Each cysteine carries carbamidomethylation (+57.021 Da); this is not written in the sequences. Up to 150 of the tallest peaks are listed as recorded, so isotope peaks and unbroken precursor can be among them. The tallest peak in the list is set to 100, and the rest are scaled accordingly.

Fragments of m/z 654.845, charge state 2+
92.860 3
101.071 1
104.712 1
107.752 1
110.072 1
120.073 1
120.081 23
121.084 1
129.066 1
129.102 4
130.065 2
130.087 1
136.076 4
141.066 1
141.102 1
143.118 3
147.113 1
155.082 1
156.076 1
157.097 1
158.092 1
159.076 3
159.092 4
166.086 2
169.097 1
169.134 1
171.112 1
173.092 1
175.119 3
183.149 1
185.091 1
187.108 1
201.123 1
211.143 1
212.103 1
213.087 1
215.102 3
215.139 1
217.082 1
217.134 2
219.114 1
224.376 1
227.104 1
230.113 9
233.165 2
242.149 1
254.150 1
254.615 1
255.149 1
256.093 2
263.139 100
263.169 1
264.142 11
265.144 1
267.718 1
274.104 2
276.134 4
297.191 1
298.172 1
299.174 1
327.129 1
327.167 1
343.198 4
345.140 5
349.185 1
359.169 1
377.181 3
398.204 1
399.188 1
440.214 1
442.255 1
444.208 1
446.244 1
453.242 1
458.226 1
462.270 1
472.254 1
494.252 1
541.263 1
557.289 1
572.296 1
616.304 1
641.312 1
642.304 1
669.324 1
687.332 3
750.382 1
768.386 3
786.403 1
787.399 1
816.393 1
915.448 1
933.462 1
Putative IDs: {"VDTGALTGAFIPF": "99%"}
Modified residues: none
Elemental formula: C62H93N13O18
Theoretical neutral mass: 1307.6762 Da
Bonds covered: 7 of 12
Measured neutral mass: 1307.675 Da
Cleavage: one end was not made by the enzyme
Order not fixed by the main ion series: V1-D2, T3-A5, T7-A9
Annotated peaks: y1 at 166.086, y2 at 263.139, b2 at 215.102, b5 at 444.208, b6 at 557.289, b9 at 786.403, b10 at 933.462, b9-H2O at 768.386, b10-H2O at 915.448, a2 at 187.108, internal GA-CO at 101.071, internal GA at 129.066, internal TG-H2O at 141.066, internal TG at 159.076, internal IP-CO at 183.149, internal IP at 211.143, internal TGA-H2O at 212.103, internal LT at 215.139, internal DT at 217.082, internal AF at 219.114, internal TGA at 230.113, internal GAL at 242.149, internal DTG-H2O at 256.093, internal DTG at 274.104, internal GAF at 276.134, internal TGAL at 343.198, internal DTGA at 345.140, internal TGAF at 377.181, Imm-F at 120.081, Imm-F isotope at 121.084, y2 isotope at 264.142, y2 2nd isotope at 265.144, b9 isotope at 787.399

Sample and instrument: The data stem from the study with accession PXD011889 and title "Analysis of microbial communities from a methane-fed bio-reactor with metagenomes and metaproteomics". The sample: organism: bioreactor microbial community (Methylocystis, Pseudoxanthomonas, Meiothermus); treatment: methane with selenate as electron acceptor. Peptides were produced with trypsin as the protease. Acquired on Q Exactive Plus with HCD.